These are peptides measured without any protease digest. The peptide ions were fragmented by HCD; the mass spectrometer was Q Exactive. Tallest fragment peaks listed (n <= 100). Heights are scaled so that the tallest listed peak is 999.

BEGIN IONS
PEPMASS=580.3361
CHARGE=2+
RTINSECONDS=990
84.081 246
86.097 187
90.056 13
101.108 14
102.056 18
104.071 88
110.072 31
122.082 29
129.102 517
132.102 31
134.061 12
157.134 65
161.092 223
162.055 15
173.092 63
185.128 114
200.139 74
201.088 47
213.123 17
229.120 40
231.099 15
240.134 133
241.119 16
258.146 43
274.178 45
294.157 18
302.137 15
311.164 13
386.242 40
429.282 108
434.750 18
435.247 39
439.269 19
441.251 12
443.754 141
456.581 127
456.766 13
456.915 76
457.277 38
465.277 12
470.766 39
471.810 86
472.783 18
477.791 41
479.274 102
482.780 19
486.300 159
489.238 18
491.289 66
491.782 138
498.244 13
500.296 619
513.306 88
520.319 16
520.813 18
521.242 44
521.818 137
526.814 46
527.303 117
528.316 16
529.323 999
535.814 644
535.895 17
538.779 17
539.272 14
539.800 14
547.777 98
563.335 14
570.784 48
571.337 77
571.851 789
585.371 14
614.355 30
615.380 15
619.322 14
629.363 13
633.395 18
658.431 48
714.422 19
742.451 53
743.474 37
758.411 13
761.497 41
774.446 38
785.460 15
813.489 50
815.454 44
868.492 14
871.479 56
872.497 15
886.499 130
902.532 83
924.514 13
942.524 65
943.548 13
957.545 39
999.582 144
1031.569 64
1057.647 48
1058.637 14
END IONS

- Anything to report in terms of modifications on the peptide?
  None to report.

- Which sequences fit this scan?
  KEKAKETALAA
Reliability: 0.99

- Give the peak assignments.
  84.08  immonium K-NH3
86.10  immonium L/I
90.06  y1
101.11  a1
102.06  immonium E
161.09  y2
240.13  b2-H2O
241.12  b2-NH3
258.15  b2
274.18  y3
302.14  int. ETA
386.24  b3
429.28  a4
434.75  b8-H2O²⁺
435.25  b8-NH3²⁺
439.27  b4-H2O
443.75  b8²⁺
457.28  b4
491.29  b9-H2O²⁺
491.78  b9-NH3²⁺
500.30  b9²⁺
526.81  b10-H2O²⁺
527.30  b10-NH3²⁺
535.81  b10²⁺
571.34  prec-H2O²⁺
585.37  b5
714.42  b6
774.45  y8
815.45  b7
868.49  b8-H2O
886.50  b8
902.53  y9
999.58  b9
1031.57  y10

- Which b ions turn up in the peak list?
  b2, b3, b4, b5, b6, b7, b8, b9 and b10.